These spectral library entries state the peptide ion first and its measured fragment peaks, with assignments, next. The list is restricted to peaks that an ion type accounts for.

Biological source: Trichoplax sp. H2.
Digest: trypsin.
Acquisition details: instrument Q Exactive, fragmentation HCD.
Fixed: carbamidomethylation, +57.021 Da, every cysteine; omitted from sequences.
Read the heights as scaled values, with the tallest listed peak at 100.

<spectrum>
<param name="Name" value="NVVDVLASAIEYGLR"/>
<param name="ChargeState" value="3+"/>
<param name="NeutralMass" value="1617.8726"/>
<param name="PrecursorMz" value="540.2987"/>
<mass>136.075 175.120 186.123 214.119 243.133 345.222 508.286 509.279 619.318 637.328 750.406 908.477</mass>
<relInt>22.42 15.21 61.08 44.70 12.10 20.09 84.18 14.66 12.88 100.00 26.68 24.91</relInt>
<assignment>"Y immonium" "y(1)" "a(2)" "b(2)" "internal IE" "y(3)" "y(4)" "b(5)-H2O" "y(5)-H2O" "y(5)" "y(6)" "y(8)"</assignment>
</spectrum>
Assignment confidence: 99%

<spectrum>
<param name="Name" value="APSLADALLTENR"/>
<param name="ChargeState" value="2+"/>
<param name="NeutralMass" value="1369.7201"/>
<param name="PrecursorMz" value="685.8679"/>
<mass>141.102 169.097 173.128 175.118 185.092 185.128 199.180 201.122 227.175 238.119 256.129 280.166 289.161 298.175 341.216 351.202 369.212 519.250 555.273 632.332 745.420 816.456 931.484 1002.521 1115.602 1202.621</mass>
<relInt>83.94 62.84 15.17 37.45 35.40 15.78 52.15 17.30 17.33 22.44 76.22 14.21 39.60 18.81 40.21 18.86 41.19 51.66 14.62 56.84 21.92 38.40 89.26 100.00 19.63 64.01</relInt>
<assignment>"a(2)" "b(2)" "internal SL-CO" "y(1)" "internal PS" "internal LA" "internal LL-CO" "internal SL" "internal LL" "b(3)-H2O" "b(3)" "internal PSL-H2O" "y(2)" "internal PSL" "a(4)" "b(4)-H2O" "b(4)" "y(4)" "b(6)" "y(5)" "y(6)" "y(7)" "y(8)" "y(9)" "y(10)" "y(11)"</assignment>
</spectrum>
Assignment confidence: 99%

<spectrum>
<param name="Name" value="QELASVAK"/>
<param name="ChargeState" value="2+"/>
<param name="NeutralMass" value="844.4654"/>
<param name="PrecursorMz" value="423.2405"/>
<mass>72.081 84.045 84.081 86.097 101.071 102.055 129.102 130.086 147.113 201.123 218.149 230.112 240.096 241.082 258.108 317.218 354.165 404.247 414.232 457.279 475.284 588.369</mass>
<relInt>30.66 15.08 25.27 100.00 10.38 7.35 30.54 11.47 25.46 7.73 15.36 2.04 3.22 8.58 2.34 3.74 6.60 17.43 24.46 1.92 14.04 2.66</relInt>
<assignment>"V immonium" "E-H2O immonium" "K-NH3 immonium" "L/I immonium" "a(1)" "E immonium" "y(1)-H2O" "y(1)-NH3" "y(1)" "y(2)-NH3" "y(2)" "a(2)" "b(2)-H2O" "b(2)-NH3" "b(2)" "y(3)" "b(3)-NH3" "y(4)" "precursor-H2O++" "y(5)-H2O" "y(5)" "y(6)"</assignment>
</spectrum>
Assignment confidence: 99%